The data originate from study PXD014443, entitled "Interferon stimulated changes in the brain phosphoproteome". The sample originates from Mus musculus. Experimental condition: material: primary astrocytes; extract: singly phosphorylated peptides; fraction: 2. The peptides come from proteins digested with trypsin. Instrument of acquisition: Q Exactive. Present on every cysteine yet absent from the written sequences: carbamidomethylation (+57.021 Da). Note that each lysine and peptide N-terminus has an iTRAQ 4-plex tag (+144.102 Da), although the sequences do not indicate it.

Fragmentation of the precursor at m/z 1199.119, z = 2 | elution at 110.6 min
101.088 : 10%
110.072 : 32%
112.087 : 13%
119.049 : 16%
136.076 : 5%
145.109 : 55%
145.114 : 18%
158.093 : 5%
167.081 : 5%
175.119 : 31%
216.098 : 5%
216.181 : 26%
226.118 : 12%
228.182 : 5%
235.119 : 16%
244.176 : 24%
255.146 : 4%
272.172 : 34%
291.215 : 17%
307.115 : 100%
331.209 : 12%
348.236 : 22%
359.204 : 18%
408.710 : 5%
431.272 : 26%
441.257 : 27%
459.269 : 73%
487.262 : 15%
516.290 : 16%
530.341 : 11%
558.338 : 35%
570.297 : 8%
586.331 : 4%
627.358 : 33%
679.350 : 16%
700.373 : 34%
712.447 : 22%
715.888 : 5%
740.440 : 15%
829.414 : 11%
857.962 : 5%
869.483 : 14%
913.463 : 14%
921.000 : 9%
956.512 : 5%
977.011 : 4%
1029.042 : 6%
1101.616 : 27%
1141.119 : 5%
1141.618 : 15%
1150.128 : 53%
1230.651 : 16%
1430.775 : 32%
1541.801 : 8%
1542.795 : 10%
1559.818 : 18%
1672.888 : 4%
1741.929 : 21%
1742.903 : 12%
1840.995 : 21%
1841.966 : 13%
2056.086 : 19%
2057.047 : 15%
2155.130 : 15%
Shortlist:
1. VSQVS(ph)LESLEKENVQSPR, 99%
Theoretical neutral mass: 2396.2192 Da
Matched intensity: 66%
Cleavages seen: 16 of 17
Protein's organism: Mus musculus
Measured neutral mass: 2396.223 Da
Fragment assignments: y1 at 175.119, y2 at 272.172, y3 at 359.204, y4 at 487.262, y5 at 586.331, y6 at 700.373, y7 at 829.414, y8 at 1101.616, y9 at 1230.651, y11 at 1430.775, y11 2+ at 715.888, y12 at 1559.818, y13 at 1672.888, b1 at 244.176, b2 at 331.209, b3 at 459.269, b4 at 558.338, y1-NH3 at 158.093, y2-NH3 at 255.146, y12-H2O at 1541.801, y12-NH3 at 1542.795, y14-H3PO4 at 1741.929, y15-H3PO4 at 1840.995, y15-H3PO4 2+ at 921.000, y17-H3PO4 at 2056.086, b3-H2O at 441.257, b5-H3PO4 at 627.358, b6-H3PO4 at 740.440, b7-H3PO4 at 869.483, b8-H3PO4 at 956.512, a1 at 216.181, a3 at 431.272, a4 at 530.341, p-H3PO4 2+ at 1150.128, int SQ at 216.098, int KEN at 516.290, imm R-NH3 at 112.087, whole tag at 145.109